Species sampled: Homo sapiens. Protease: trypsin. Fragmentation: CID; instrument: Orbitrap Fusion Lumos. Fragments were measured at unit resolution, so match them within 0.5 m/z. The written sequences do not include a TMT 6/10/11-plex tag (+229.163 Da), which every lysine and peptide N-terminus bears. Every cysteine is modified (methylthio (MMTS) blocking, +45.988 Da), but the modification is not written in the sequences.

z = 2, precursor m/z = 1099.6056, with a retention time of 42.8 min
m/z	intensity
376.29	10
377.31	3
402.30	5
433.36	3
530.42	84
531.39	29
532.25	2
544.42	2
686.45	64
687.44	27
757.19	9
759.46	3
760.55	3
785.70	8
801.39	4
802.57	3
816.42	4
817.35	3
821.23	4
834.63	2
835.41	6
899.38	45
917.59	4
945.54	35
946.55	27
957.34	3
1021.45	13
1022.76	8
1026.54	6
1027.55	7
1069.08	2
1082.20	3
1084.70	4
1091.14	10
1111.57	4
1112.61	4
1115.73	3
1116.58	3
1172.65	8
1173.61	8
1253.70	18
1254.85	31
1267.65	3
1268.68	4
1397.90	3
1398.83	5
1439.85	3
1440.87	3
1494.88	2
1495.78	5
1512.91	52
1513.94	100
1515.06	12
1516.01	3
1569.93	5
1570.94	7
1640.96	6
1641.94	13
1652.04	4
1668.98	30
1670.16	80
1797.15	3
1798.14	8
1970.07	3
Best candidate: GDKGEP[+15.9949]GGPGADGVPGK - 70%
Precursor neutral mass: 2197.197 Da
Fragment ions: {"376.29": "y1", "377.31": "y1+i", "402.30": "b2", "433.36": "y2", "530.42": "y3", "531.39": "y3+i", "686.45": "y5", "687.44": "y5+i", "757.19": "b12^2", "759.46": "b3", "801.39": "y6", "816.42": "b4", "899.38": "y15^2", "917.59": "a5", "945.54": "b5", "946.55": "b5+i", "1026.54": "y9", "1115.73": "b7", "1172.65": "b8", "1253.70": "y12", "1397.90": "b11", "1439.85": "y14", "1440.87": "y14+i", "1494.88": "b12-H2O", "1495.78": "b12-NH3", "1512.91": "b12", "1569.93": "b13", "1640.96": "a14", "1668.98": "b14", "1797.15": "y15"}